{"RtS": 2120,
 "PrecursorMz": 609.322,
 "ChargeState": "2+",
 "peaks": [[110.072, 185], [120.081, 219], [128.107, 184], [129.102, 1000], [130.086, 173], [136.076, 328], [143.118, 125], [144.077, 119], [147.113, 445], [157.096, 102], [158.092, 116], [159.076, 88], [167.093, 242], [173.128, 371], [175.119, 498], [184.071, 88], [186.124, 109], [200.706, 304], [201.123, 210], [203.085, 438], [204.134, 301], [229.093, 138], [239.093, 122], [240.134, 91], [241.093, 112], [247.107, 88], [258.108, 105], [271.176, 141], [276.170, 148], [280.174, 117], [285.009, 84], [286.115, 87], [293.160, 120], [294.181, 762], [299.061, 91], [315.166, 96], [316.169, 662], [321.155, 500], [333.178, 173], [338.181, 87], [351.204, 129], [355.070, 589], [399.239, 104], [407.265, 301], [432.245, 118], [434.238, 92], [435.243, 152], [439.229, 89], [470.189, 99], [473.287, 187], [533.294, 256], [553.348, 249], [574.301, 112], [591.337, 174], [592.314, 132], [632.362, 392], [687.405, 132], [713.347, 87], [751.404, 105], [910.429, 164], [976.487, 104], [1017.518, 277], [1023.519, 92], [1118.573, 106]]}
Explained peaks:
m/z 129.102: y1-H2O
m/z 147.113: y1
m/z 632.362: y6
m/z 173.128: a2
m/z 204.134: y2
m/z 1017.518: y10
m/z 533.294: y5
m/z 201.123: b2
m/z 130.086: y1-NH3
m/z 333.178: y3
m/z 432.245: y4
m/z 186.124: y2-H2O
m/z 1118.573: y11
m/z 470.189: b5-NH3
m/z 315.166: y3-H2O
m/z 240.134: b3-H2O
Best hit: VTGDNVVTVEGK
Chance of being right: 99%
Elemental formula: C51H88N14O20
Monoisotopic mass: 1216.6299 Da
Matched intensity: 31%
Backbone bonds with an ion: 8 of 11
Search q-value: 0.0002
Protein's organism: Tenebrio molitor
Neutral mass: 1216.629 Da
Order not shown by the fragments: G3-V6

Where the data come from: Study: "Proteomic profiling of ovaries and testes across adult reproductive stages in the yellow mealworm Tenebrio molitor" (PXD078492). Taxon: Tenebrio molitor. Recorded for this sample: material: ovary; time: 1 days post-eclosion. The peptides result from digestion with trypsin. Peptides were fragmented with HCD and the spectra were recorded on Q Exactive HF.